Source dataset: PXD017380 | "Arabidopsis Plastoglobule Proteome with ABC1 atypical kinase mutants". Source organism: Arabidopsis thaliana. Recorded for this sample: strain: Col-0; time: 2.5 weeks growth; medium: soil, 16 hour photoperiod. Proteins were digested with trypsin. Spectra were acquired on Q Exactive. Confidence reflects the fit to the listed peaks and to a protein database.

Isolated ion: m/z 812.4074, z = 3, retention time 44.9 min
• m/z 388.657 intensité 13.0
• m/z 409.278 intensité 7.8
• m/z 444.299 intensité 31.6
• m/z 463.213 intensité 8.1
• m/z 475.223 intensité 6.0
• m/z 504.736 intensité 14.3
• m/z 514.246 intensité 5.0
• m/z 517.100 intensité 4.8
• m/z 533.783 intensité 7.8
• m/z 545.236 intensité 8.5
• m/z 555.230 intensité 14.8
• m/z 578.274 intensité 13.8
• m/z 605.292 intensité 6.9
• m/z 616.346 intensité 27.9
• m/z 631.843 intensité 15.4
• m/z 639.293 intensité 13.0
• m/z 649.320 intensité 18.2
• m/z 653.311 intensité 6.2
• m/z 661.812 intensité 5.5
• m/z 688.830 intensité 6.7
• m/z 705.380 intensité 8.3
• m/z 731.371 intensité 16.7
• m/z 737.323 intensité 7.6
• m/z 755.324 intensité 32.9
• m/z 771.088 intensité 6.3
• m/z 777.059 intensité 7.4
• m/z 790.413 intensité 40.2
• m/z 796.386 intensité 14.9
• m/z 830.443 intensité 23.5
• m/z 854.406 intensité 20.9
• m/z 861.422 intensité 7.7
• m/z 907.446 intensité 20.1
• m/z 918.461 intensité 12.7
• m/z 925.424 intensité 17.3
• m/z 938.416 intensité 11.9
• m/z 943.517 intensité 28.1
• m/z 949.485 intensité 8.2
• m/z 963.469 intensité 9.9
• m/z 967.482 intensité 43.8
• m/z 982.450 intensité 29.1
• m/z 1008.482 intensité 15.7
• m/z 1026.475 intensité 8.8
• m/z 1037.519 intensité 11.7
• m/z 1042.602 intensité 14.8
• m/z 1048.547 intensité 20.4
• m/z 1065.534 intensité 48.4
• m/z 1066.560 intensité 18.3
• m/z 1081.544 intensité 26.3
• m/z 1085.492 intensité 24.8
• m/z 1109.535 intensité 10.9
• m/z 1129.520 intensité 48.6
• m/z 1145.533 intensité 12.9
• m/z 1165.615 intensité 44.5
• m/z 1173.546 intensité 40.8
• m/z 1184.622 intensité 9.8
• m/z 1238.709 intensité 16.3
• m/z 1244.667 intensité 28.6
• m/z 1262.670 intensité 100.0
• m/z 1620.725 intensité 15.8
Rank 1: RM(+15.99)PTFFETFPVVLVDGDGIVR with an aluminium ion in place of three protons (+23.958 Da); the site is not settled
Estimated confidence: fair
Other possibilities: RMP(+15.99)TFFETFPVVLVDGDGIVR with an aluminium ion in place of three protons (+23.958 Da) (unlocalised) - speculative
From protein: Photosystem II CP47 reaction center protein (psbB, P56777)
Residues: 358-378
Fragment annotation for the leading candidate: 444.299 is y4+, 463.213 is b7++, 475.223 is internal-ETFP, 504.736 is b8-H2O++, 533.783 is y10++, 578.274 is b9-H2O++, 616.346 is y6+, 631.843 is y12++, 649.320 is b5+, 705.380 is y13++, 737.323 is y7-H2O+, 755.324 is y7+, 796.386 is b6+, 854.406 is y8+, 925.424 is b7+, 949.485 is y9-H2O+, 967.482 is y9+, 1008.482 is b8-H2O+, 1026.475 is b8+, 1048.547 is y10-H2O+, 1066.560 is y10+, 1165.615 is y11+, 1173.546 is b9+, 1244.667 is y12-H2O+, 1262.670 is y12+